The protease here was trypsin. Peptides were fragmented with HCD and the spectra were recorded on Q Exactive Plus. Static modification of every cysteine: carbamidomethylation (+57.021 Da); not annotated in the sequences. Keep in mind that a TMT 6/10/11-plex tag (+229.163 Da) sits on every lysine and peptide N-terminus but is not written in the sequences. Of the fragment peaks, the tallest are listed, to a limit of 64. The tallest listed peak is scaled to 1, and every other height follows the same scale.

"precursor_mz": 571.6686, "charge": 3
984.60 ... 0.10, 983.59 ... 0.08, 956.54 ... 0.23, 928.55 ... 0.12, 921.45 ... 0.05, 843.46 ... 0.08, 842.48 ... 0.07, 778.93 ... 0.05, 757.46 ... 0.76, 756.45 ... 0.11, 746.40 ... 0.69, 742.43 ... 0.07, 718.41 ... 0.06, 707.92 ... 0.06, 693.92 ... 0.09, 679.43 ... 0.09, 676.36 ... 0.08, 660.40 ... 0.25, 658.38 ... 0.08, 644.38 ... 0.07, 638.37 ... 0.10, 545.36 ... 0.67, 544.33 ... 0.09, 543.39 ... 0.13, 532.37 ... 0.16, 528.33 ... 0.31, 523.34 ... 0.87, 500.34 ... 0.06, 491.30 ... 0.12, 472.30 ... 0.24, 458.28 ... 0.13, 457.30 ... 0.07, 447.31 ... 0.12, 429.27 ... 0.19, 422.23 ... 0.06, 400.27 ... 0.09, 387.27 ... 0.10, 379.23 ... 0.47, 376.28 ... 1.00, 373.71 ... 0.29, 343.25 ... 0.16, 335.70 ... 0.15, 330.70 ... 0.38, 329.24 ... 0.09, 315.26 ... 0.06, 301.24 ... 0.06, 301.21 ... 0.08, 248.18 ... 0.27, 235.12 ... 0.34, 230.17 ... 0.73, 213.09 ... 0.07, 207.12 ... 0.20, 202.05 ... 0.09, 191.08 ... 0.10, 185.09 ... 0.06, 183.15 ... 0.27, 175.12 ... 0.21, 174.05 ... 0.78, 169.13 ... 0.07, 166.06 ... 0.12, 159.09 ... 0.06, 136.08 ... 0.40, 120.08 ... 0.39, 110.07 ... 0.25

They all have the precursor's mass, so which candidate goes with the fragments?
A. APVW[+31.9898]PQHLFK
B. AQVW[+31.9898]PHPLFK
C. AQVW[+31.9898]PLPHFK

Result: C, AQVW[+31.9898]PLPHFK.

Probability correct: 90%
Assigned peaks:
110.07 Imm-H
120.08 Imm-F
159.09 Imm-W
207.12 int PH-CO
230.17 tag ion
235.12 int PH
301.21 b1
330.70 y3++
376.28 y1
379.23 y4++
429.27 b2
500.34 a3
523.34 y2
528.33 b3
660.40 y3
718.41 a4
746.40 b4
757.46 y4
843.46 b5
928.55 a6
956.54 b6